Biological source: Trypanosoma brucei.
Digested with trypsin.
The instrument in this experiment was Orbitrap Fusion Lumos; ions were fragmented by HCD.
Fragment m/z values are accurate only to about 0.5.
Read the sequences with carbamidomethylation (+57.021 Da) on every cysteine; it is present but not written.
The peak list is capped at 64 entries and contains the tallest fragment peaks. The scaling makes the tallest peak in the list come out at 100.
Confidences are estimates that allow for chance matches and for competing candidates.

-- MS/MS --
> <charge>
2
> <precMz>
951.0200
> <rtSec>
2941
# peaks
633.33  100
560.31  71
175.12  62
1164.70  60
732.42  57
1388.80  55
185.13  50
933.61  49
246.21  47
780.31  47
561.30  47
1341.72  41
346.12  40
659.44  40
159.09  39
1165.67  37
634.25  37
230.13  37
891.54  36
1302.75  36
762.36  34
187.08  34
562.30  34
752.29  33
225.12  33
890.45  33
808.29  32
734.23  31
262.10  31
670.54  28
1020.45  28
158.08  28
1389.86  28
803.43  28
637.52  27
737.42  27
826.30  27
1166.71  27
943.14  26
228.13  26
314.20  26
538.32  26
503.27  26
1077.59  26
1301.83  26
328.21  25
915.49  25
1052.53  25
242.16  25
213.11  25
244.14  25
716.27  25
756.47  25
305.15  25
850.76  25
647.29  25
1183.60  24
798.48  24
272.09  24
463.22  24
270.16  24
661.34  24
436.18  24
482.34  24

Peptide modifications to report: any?
No, there is none to report.

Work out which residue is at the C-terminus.
Arginine, symbol R.

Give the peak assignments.
y1	175.12
y10	1164.70
y12	1388.80
y1-NH3	158.08
y12 M+1	1389.86
y5	637.52
b7	737.42
y4	538.32
y9	1077.59
y11	1301.83
a3	244.14
y7	850.76
b3	272.09

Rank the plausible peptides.
#1 GLTQLSHSQVNVVSLYR - 99%